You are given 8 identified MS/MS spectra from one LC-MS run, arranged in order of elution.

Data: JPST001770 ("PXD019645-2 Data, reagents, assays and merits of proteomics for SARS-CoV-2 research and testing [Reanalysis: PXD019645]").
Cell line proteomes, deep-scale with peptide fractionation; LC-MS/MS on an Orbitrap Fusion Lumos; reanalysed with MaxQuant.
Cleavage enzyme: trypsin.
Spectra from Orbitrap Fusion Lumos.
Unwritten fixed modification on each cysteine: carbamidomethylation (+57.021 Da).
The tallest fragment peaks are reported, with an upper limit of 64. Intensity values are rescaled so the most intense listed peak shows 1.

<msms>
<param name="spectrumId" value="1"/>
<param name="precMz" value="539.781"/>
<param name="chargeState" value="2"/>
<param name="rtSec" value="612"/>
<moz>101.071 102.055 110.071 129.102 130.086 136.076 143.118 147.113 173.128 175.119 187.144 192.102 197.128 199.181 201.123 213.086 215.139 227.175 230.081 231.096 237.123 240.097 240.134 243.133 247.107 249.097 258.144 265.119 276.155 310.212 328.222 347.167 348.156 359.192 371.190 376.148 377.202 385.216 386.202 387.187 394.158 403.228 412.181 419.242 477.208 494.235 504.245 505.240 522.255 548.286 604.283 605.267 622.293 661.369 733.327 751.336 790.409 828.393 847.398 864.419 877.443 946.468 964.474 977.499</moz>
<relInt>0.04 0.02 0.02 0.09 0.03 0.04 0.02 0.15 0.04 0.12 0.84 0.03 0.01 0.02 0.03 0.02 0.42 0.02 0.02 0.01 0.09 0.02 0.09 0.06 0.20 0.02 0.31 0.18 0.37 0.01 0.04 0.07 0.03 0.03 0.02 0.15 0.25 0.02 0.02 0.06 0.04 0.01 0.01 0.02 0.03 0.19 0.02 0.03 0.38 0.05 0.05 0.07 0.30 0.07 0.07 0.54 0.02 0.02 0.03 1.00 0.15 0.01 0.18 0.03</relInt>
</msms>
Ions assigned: y_1 = 175.12 | y_3 = 347.17 | y_4 = 494.24 | y_5 = 622.29 | y_6 = 751.34 | y_7 = 864.42 | y_8 = 977.50 | b_2 = 215.14 | b_3 = 328.22 | y_4-17 = 477.21 | y_5-18 = 604.28 | y_5-17 = 605.27 | y_6-18 = 733.33 | y_7-17 = 847.40 | b_2-18 = 197.13 | b_3-18 = 310.21 | a_2 = 187.14 | int. LL-28 = 199.18 | int. LL = 227.18 | int. LE = 243.13 | int. LEQ = 371.19 | imm. Q = 101.07 | imm. E = 102.06
Putative peptide: TLLEQFGDR
How sure: 0.99

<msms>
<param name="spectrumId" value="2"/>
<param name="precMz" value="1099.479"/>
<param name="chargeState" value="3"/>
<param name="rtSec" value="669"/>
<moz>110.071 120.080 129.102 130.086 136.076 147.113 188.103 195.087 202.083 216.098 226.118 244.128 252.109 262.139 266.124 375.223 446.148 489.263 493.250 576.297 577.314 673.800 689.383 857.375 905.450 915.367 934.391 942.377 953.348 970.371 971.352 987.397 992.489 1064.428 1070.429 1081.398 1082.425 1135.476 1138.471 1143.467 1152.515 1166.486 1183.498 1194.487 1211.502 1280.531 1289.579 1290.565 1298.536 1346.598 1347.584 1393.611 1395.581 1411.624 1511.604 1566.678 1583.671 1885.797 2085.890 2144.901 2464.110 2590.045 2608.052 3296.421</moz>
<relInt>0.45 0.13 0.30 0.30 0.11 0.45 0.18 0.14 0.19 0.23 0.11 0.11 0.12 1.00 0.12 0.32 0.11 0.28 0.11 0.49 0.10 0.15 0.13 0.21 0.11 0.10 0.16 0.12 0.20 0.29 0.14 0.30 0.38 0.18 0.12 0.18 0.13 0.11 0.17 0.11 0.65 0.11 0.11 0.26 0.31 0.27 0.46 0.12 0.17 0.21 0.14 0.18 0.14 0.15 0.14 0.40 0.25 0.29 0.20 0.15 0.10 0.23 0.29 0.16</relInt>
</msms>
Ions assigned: y_1 = 147.11 | y_2 = 262.14 | y_3 = 375.22 | y_4 = 489.26 | y_5 = 576.30 | y_6 = 689.38 | y_8 = 905.45 | y_9 = 992.49 | y_10 = 1152.52 | y_11 = 1289.58 | y_12 = 1346.60 | y_12(2+) = 673.80 | y_14 = 1566.68 | y_15(2+) = 857.38 | y_17 = 1885.80 | y_19 = 2085.89 | y_22 = 2464.11 | b_2 = 216.10 | b_4 = 446.15 | b_8 = 970.37 | b_10 = 1211.50 | b_11 = 1298.54 | b_12 = 1411.62 | b_14 = 1583.67 | b_19 = 2144.90 | b_23 = 2608.05 | y_1-18 = 129.10 | y_1-17 = 130.09 | y_2-18 = 244.13 | y_10-17 = 1135.48 | y_17-18(2+) = 934.39 | b_8-17 = 953.35 | b_9-17 = 1081.40 | b_10-17 = 1194.49 | b_11-18 = 1280.53 | b_12-18 = 1393.61 | b_19-17(2+) = 1064.43 | b_23-18 = 2590.05 | b_25-18(2+) = 1395.58 | a_2 = 188.10 | a_8 = 942.38 | precursor = 3296.42 | int. GH = 195.09 | int. SN = 202.08 | int. NH = 252.11 | int. HQ = 266.12 | int. LNHQ = 493.25 | imm. H = 110.07 | imm. F = 120.08 | imm. Y = 136.08
Putative peptide: NTDDCLNHQISIGDFGYGHCSSEISNIDK
How sure: 0.99

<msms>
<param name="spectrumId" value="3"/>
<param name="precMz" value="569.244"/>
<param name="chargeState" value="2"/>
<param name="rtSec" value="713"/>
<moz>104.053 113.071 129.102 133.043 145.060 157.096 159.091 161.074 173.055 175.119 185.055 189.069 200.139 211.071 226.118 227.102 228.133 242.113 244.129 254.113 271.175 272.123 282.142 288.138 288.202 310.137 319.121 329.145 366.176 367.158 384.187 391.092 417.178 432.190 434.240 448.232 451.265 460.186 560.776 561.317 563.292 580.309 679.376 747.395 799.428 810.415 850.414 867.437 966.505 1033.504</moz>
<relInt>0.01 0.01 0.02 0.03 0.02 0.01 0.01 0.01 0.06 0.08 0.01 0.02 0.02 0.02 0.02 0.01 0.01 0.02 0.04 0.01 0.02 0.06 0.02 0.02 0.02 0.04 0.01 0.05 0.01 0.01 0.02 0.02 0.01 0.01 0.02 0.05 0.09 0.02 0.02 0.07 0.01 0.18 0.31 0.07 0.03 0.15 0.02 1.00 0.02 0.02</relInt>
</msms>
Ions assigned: y_1 = 175.12 | y_2 = 288.20 | y_3 = 448.23 | y_4 = 561.32 | y_5 = 747.40 | b_3 = 391.09 | y_2-17 = 271.18 | imm. C(cam) = 133.04 | imm. W = 159.09
Putative peptide: DDCWICIR
How sure: 0.90

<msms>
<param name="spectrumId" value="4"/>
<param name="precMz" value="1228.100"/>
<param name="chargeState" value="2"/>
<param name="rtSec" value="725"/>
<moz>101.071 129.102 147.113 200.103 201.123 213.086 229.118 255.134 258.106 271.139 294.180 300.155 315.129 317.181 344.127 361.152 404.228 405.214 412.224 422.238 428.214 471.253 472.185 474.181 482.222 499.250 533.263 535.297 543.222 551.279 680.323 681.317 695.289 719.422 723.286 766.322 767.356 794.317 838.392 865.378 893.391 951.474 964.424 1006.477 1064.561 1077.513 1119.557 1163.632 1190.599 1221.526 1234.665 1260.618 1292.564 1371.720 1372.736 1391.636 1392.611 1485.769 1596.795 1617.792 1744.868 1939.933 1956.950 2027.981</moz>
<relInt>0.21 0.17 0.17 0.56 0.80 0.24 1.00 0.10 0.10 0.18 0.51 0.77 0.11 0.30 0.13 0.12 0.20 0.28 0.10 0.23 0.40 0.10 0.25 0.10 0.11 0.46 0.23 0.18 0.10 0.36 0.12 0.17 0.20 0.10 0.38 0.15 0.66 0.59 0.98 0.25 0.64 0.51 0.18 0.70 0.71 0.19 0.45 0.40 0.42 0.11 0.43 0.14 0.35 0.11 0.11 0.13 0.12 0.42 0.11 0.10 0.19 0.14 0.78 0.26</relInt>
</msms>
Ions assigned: y_1 = 147.11 | y_2 = 294.18 | y_3 = 422.24 | y_4 = 551.28 | y_5 = 680.32 | y_6 = 767.36 | y_7 = 838.39 | y_8 = 951.47 | y_9 = 1064.56 | y_10 = 1163.63 | y_11 = 1234.67 | y_12 = 1371.72 | y_14 = 1485.77 | y_16 = 1744.87 | y_18 = 1956.95 | y_19 = 2027.98 | b_2 = 229.12 | b_3 = 300.16 | b_4 = 428.21 | b_5 = 499.25 | b_12 = 1221.53 | b_13 = 1292.56 | b_14 = 1391.64 | b_16 = 1617.79 | y_1-18 = 129.10 | y_3-18 = 404.23 | y_3-17 = 405.21 | y_15-17 = 1596.80 | y_18-17 = 1939.93 | b_5-17 = 482.22 | a_2 = 201.12 | a_5 = 471.25 | int. AQ = 200.10 | int. PD = 213.09 | int. EQ = 258.11 | int. AQA = 271.14 | int. PDM = 344.13 | int. PDMQ = 472.19 | int. SEEQ = 474.18 | imm. Q = 101.07
Putative peptide: DLAQAPDMQGGHAVLIASEEQFK
How sure: 0.99

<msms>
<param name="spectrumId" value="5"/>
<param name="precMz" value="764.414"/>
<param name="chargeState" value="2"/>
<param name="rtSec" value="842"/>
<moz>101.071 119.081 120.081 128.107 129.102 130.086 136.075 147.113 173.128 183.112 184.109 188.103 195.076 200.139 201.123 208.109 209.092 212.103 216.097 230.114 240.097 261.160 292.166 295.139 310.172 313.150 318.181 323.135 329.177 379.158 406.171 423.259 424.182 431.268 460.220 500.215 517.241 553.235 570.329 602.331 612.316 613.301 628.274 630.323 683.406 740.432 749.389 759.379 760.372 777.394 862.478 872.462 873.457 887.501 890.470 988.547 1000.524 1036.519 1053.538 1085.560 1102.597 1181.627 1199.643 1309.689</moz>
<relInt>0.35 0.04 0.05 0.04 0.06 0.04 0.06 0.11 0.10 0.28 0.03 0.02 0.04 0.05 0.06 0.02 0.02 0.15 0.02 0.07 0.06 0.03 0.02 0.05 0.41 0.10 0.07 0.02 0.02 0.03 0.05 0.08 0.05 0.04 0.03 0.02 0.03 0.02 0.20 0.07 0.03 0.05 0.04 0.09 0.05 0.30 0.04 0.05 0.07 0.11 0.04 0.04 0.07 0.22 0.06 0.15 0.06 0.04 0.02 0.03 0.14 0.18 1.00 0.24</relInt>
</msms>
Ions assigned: y_1 = 147.11 | y_2 = 310.17 | y_3 = 423.26 | y_4 = 570.33 | y_5 = 683.41 | y_6 = 740.43 | y_7 = 887.50 | y_8 = 988.55 | y_9 = 1102.60 | y_10 = 1199.64 | b_2 = 201.12 | b_3 = 329.18 | y_1-18 = 129.10 | y_1-17 = 130.09 | y_2-18 = 292.17 | y_9-17 = 1085.56 | y_10-18 = 1181.63 | y_11-18 = 1309.69 | b_2-18 = 183.11 | a_2 = 173.13 | int. PN-28 = 184.11 | int. NT-28 = 188.10 | int. PN = 212.10 | int. NT = 216.10 | int. TQ = 230.11 | int. LF = 261.16 | int. PNT-18 = 295.14 | int. PNT = 313.15 | int. FGL = 318.18 | int. PNTF = 460.22 | int. PNTFG = 517.24 | int. PNTFGL = 630.32 | imm. Q = 101.07 | imm. F = 120.08 | imm. Y = 136.08
Putative peptide: VTQPNTFGLFLYK
How sure: 0.99

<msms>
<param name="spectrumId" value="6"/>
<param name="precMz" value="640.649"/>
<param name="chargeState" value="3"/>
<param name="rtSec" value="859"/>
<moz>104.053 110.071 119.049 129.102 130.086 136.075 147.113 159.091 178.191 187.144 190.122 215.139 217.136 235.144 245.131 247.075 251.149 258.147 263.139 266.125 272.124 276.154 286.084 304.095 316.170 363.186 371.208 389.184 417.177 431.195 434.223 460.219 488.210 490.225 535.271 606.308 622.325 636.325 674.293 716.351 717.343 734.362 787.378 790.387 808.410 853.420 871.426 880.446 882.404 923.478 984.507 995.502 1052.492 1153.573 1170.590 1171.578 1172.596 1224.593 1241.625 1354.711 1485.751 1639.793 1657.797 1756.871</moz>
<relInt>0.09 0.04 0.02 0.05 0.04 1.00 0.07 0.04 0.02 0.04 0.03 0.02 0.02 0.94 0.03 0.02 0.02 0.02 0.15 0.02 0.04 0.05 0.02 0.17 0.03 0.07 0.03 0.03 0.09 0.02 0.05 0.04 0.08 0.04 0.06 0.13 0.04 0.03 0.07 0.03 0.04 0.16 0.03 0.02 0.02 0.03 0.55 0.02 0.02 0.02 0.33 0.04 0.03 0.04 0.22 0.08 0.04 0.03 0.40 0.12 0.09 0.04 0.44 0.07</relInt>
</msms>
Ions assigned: y_1 = 147.11 | y_2 = 276.15 | y_3 = 363.19 | y_4 = 434.22 | y_5 = 535.27 | y_6 = 606.31 | y_7 = 734.36 | y_8 = 871.43 | y_9 = 984.51 | y_10 = 1170.59 | y_11 = 1241.63 | y_12 = 1354.71 | y_13 = 1485.75 | y_15 = 1657.80 | y_16 = 1756.87 | b_2 = 263.14 | y_1-18 = 129.10 | y_1-17 = 130.09 | y_2-18 = 258.15 | y_7-18 = 716.35 | y_7-17 = 717.34 | y_8-18 = 853.42 | y_11-17 = 1224.59 | y_15-18 = 1639.79 | b_2-18 = 245.13 | b_4-18 = 417.18 | a_2 = 235.14 | int. DM = 247.08 | int. LH = 251.15 | int. HQ = 266.13 | int. VGD = 272.12 | int. GDM = 304.10 | int. MLA = 316.17 | int. LAW = 371.21 | int. DMLA = 431.20 | imm. M = 104.05 | imm. H = 110.07 | imm. Y = 136.08 | imm. W = 159.09
Putative peptide: YVGDMLAWLHQATASEK
How sure: 0.99

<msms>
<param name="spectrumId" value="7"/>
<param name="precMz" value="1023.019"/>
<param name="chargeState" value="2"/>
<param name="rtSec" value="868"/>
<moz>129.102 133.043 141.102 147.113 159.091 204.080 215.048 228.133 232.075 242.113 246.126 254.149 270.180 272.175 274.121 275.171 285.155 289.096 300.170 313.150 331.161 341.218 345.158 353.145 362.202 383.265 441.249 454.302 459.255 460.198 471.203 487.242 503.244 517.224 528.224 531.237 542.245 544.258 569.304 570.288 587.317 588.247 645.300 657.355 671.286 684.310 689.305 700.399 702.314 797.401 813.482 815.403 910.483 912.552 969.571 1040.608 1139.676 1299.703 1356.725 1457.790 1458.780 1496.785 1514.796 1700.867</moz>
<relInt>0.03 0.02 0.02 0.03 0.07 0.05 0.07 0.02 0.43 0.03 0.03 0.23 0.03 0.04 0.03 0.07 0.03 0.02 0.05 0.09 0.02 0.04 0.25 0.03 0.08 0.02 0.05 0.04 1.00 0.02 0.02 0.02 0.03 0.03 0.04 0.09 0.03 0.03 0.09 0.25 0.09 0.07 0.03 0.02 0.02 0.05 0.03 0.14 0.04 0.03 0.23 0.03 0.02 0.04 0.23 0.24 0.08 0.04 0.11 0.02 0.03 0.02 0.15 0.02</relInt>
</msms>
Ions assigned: y_1 = 147.11 | y_3 = 275.17 | y_4 = 362.20 | y_5 = 459.26 | y_6 = 587.32 | y_7 = 700.40 | y_8 = 813.48 | y_9 = 912.55 | y_10 = 969.57 | y_11 = 1040.61 | y_12 = 1139.68 | y_13 = 1299.70 | y_14 = 1356.73 | y_16 = 1514.80 | y_17 = 1700.87 | b_2 = 232.08 | b_3 = 345.16 | b_4 = 531.24 | b_6 = 689.31 | y_1-18 = 129.10 | y_5-18 = 441.25 | y_6-18 = 569.30 | y_6-17 = 570.29 | y_16-18 = 1496.79 | a_2 = 204.08 | a_4 = 503.24 | int. VAG = 228.13 | int. PSG = 242.11 | int. CL-28 = 246.13 | int. GVL = 270.18 | int. LW-28 = 272.18 | int. CL = 274.12 | int. LW = 300.17 | int. QPS = 313.15 | int. AGVL = 341.22 | int. GVLL = 383.27 | int. VLLQ = 454.30 | int. CLW = 460.20 | int. CLWG = 517.22 | imm. C(cam) = 133.04 | imm. W = 159.09
Putative peptide: ACLWGTGCVAGVLLQPSGAK
How sure: 0.99

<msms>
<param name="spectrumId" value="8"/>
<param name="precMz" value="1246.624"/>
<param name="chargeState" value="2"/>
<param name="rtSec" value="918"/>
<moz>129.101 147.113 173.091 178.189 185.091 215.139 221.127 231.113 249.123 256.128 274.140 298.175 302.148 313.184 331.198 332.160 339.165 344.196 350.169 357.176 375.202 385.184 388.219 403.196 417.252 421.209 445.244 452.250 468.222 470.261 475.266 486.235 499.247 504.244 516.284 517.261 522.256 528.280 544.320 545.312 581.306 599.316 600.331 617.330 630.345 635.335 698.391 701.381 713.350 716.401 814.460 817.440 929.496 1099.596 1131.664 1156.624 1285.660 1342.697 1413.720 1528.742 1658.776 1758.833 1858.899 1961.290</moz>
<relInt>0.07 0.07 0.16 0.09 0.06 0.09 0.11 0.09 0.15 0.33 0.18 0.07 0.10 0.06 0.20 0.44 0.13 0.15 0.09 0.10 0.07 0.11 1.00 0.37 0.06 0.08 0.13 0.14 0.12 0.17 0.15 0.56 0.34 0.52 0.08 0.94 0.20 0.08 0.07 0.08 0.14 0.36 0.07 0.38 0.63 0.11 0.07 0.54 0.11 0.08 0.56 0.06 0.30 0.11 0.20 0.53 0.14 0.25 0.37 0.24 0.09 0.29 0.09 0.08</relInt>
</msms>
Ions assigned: y_1 = 147.11 | y_3 = 331.20 | y_4 = 388.22 | y_5 = 517.26 | y_6 = 630.35 | y_7 = 701.38 | y_8 = 814.46 | y_9 = 929.50 | y_11 = 1099.60 | y_12 = 1156.62 | y_13 = 1285.66 | y_14 = 1342.70 | y_15 = 1413.72 | y_16 = 1528.74 | y_18 = 1758.83 | b_2 = 173.09 | b_3 = 274.14 | b_4 = 421.21 | b_5 = 522.26 | b_6 = 635.34 | y_1-18 = 129.10 | y_3-18 = 313.18 | y_5-18 = 499.25 | b_3-18 = 256.13 | b_4-18 = 403.20 | b_5-18 = 504.24 | b_6-18 = 617.33 | b_7-18 = 716.40 | b_8-18 = 817.44 | int. PS = 185.09 | int. TI = 215.14 | int. TF-28 = 221.13 | int. TF-18 = 231.11 | int. TF = 249.12 | int. TFT-18 = 332.16 | int. TFT = 350.17 | int. EGGL = 357.18
Putative peptide: TATFTIVTEDAGEGGLDLAIEGPSK
How sure: 0.99